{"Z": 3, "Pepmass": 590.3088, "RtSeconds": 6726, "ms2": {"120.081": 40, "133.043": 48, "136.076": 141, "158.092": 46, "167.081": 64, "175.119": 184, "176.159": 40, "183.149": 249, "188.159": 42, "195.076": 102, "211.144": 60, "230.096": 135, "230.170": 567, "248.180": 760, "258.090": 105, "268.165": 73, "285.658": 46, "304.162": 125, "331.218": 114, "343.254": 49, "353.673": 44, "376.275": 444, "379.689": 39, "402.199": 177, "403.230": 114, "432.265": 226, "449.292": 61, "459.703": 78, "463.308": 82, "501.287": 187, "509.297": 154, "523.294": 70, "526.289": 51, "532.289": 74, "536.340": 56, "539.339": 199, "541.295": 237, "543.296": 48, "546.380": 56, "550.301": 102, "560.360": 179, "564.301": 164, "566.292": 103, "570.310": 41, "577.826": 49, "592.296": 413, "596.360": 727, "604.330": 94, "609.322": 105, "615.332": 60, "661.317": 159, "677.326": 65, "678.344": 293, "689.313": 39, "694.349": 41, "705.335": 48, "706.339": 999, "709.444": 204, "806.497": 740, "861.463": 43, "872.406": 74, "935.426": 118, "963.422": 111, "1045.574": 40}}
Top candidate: [TMT6plex]-TTC[Carbamidomethyl]NPC[Carbamidomethyl]PLGYK[TMT6plex] (confidence 99%)
Mods: a TMT 6/10/11-plex tag on the N-terminus, carbamidomethylation on C3, carbamidomethylation on C6 and a TMT 6/10/11-plex tag on K11 | Molecular formula: C71[13C]8H127N17[15N]2O22S2 | Error: -0.4 ppm | Intensity explained: 60% | Protein: von Willebrand factor (VWF, P04275) | Observed mass: 1767.905 Da | Residues the ladder does not order: P5-C6
Assigned peaks:
C(cam) immonium 133.04
Y immonium 136.08
internal PL-CO 183.15
internal PL 211.14
internal PC[Carbamidomethyl]-CO 230.10
tag ion 230.17
internal PC[Carbamidomethyl] 258.09
internal PLG 268.17
b1 331.22
y1 376.28
b2 432.27
y7 2+ 532.29
y2 539.34
a3 564.30
b3 592.30
y3 596.36
a4 678.34
b4-NH3 689.31
b4 706.34
y4 709.44
y5 806.50
a6 935.43
b6 963.42

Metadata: The sample comes from Homo sapiens. Experimental condition: material: lung tissue; clinical group: never-smoker lung adenocarcinoma without EGFR or ALK alteration; extract: tryptic peptides, high-pH reversed-phase fraction, global proteome; fraction: 6. Digestion protease: trypsin. Instrument: Q Exactive; fragmentation: HCD.